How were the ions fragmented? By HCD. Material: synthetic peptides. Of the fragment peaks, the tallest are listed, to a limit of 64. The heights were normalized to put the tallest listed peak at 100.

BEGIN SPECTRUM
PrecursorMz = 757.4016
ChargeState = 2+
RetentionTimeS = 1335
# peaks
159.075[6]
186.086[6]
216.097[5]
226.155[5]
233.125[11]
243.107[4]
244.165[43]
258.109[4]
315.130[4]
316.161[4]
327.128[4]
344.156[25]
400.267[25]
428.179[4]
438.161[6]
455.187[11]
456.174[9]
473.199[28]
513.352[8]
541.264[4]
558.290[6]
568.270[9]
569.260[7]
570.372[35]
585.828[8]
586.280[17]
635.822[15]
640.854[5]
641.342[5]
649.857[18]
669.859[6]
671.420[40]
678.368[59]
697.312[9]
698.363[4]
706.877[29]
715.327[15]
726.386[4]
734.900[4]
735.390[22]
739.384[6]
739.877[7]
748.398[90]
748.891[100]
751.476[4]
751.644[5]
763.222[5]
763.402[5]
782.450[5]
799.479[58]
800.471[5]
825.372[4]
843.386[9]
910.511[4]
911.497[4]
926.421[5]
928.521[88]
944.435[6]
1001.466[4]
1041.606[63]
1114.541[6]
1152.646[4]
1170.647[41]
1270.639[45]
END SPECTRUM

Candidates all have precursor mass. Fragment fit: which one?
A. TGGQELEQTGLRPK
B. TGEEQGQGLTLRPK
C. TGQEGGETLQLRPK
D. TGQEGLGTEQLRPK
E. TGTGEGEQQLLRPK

The answer is A. For the b and y ions, the match counts are 24 for A, 10 for B, 12 for C, 14 for D and 10 for E.

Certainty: 99%
Ions assigned: 159.08 (b2), 186.09 (int. GQ), 216.10 (b3), 226.16 (y2-H2O), 243.11 (int. GGQ), 244.17 (y2), 258.11 (int. QE), 315.13 (int. GQE), 316.16 (a4), 327.13 (b4-NH3), 344.16 (b4), 400.27 (y3), 455.19 (b5-H2O), 456.17 (b5-NH3), 473.20 (b5), 513.35 (y4), 558.29 (a6), 568.27 (b6-H2O), 569.26 (b6-NH3), 570.37 (y5), 585.83 (y10++), 586.28 (b6), 635.82 (b12++), 640.85 (y11-H2O++), 641.34 (y11-NH3++), 649.86 (y11++), 669.86 (y12-NH3++), 671.42 (y6), 678.37 (y12++), 697.31 (b7-H2O), 698.36 (y13-NH3++), 706.88 (y13++), 715.33 (b7), 748.40 (parent-H2O++), 748.89 (parent-NH3++), 782.45 (y7-NH3), 799.48 (y7), 825.37 (b8-H2O), 843.39 (b8), 910.51 (y8-H2O), 911.50 (y8-NH3), 926.42 (b9-H2O), 928.52 (y8), 944.44 (b9), 1041.61 (y9), 1114.54 (b11), 1152.65 (y10-H2O), 1170.65 (y10), 1270.64 (b12)